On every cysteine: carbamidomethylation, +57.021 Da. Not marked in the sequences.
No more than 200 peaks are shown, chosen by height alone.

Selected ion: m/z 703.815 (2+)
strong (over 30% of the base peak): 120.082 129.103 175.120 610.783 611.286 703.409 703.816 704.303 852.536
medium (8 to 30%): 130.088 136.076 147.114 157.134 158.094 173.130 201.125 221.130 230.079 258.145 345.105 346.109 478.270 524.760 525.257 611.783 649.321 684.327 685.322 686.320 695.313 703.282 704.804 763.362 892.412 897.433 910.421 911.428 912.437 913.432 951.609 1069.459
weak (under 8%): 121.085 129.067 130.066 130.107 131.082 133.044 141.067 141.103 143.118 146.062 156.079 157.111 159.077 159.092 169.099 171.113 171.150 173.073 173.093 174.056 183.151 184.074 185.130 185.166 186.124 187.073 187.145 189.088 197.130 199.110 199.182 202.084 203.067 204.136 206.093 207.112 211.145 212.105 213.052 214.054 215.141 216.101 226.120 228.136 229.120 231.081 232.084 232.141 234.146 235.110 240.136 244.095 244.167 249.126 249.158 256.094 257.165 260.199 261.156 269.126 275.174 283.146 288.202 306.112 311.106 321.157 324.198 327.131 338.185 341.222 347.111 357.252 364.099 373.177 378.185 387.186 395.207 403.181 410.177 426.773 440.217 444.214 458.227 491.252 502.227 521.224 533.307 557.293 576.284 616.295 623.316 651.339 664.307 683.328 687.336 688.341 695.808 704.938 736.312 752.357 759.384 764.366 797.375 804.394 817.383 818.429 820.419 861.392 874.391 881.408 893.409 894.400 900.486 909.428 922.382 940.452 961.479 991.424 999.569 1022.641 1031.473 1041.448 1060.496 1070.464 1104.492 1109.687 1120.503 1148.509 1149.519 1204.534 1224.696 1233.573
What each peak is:
175.120 y1
338.185 y2
616.295 y4
763.362 y5
892.412 y6
524.760 y7^2+
610.783 y9^2+
187.073 b2
244.095 b3
922.382 b8
1069.459 b9
157.111 y1-18
158.094 y1-17
321.157 y2-17
874.391 y6-18
1031.473 y7-17
159.077 a2
216.101 a3
1041.448 a9
695.313 p-17^2+
703.816 p^2+
120.082 Imm-F
136.076 Imm-Y
121.085 Imm-F M+1
525.257 y7^2+ M+1
611.286 y9^2+ M+1
611.783 y9^2+ M+2
764.366 y5 M+1
893.409 y6 M+1
1070.464 b9 M+1
Possible identities:
- ADGDREFMFYR (prob. 0.99)
PTMs: none
Chemical formula: C62H87N17O19S
Monoisotopic mass: 1405.6085 Da
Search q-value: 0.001
Protein: Probable fructokinase-1 (At2g31390, Q9SID0)
Residues: 103-113
Protein's organism: Arabidopsis thaliana

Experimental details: Sample: Arabidopsis thaliana. Recorded for this sample: strain: Col-0; genotype: wild type; material: seedlings (cotyledons); treatment: lincomycin; time: 6 days after sowing; extract: soluble protein fraction. Digestion of the proteins employed trypsin. Run on Q Exactive.